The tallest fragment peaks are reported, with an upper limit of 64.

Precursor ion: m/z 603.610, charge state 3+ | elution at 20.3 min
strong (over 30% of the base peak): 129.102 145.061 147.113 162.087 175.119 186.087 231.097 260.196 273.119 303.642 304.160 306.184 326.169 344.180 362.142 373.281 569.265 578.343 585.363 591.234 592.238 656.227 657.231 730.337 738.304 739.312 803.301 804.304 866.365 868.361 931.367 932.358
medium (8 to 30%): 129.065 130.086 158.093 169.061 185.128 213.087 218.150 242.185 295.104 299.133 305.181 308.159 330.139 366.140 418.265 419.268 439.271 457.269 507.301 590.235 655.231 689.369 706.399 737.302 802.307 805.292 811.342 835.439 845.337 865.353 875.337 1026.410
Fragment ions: y1 (175.119) | y3 (507.301) | y4 (578.343) | y5 (706.399) | y6 (835.439) | b5 (569.265) | b7 (845.337) | y1-NH3 (158.093) | y5-NH3 (689.369)
Peptide matches:
1. RPAEDM[+15.9949]EEEQAFK[+57.0215]R: 40%
Observed mass: 1807.808 Da

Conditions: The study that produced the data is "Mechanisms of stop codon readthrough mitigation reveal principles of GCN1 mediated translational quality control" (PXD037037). Species in the dataset: Caenorhabditis elegans and Homo sapiens. The digest was prepared with trypsin. Instrument: Q Exactive HF; fragmentation: HCD.